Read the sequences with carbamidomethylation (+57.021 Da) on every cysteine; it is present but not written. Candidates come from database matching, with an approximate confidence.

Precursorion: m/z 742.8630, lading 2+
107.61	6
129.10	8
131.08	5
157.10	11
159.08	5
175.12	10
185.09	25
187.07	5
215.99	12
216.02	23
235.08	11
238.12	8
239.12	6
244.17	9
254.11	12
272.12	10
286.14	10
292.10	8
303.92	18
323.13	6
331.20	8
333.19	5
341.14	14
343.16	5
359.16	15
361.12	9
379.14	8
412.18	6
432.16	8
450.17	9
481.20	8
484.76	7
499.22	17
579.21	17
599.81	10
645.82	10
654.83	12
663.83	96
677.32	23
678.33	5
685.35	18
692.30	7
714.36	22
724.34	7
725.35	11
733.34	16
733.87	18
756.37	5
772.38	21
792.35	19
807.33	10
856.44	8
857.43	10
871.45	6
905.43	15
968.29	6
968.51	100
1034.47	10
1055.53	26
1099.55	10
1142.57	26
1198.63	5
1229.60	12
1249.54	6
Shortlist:
1. GTPSSSPVSPQESPK | 99%
Modifications: none | Chemical formula: C62H101N17O25 | Precursor mass error: -2.7 ppm | Bond coverage: 11 of 14 | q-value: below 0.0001 | From protein: Sorbin and SH3 domain-containing protein 1 (Sorbs1, Q62417) | Protein positions: 50-64 | Precursor neutral mass: 1483.711 Da | Order taken from the database: P10-E12, P14-K15
Peak labels:
107.61	6 <?>
129.10	8 <y1-H2O>
131.08	5 <a2>
157.10	11 <internal PS-CO>
159.08	5 <b2>
175.12	10 <?>
185.09	25 <internal PS>
187.07	5 <?>
215.99	12 <?>
216.02	23 <?>
235.08	11 <?>
238.12	8 <b3-H2O>
239.12	6 <?>
244.17	9 <y2>
254.11	12 <internal PSS-H2O>
272.12	10 <internal PSS>
286.14	10 <internal TPS>
292.10	8 <?>
303.92	18 <?>
323.13	6 <?>
331.20	8 <y3>
333.19	5 <?>
341.14	14 <?>
343.16	5 <b4>
359.16	15 <internal PSSS>
361.12	9 <?>
379.14	8 <?>
412.18	6 <b5-H2O>
432.16	8 <?>
450.17	9 <?>
481.20	8 <?>
484.76	7 <y9^2+>
499.22	17 <b6-H2O>
579.21	17 <?>
599.81	10 <?>
645.82	10 <?>
654.83	12 <y13-H2O^2+>
663.83	96 <y13^2+>
677.32	23 <?>
678.33	5 <?>
685.35	18 <y6>
692.30	7 <?>
714.36	22 <y14^2+>
724.34	7 <?>
725.35	11 <?>
733.34	16 <?>
733.87	18 <?>
756.37	5 <?>
772.38	21 <y7>
792.35	19 <?>
807.33	10 <?>
856.44	8 <?>
857.43	10 <?>
871.45	6 <y8>
905.43	15 <?>
968.29	6 <?>
968.51	100 <y9>
1034.47	10 <?>
1055.53	26 <y10>
1099.55	10 <?>
1142.57	26 <y11>
1198.63	5 <?>
1229.60	12 <y12>
1249.54	6 <?>

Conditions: The sample is from Mus musculus. Recorded for this sample: genotype: wild type; health: healthy. Protease: trypsin. Setup: Q Exactive HF-X, HCD.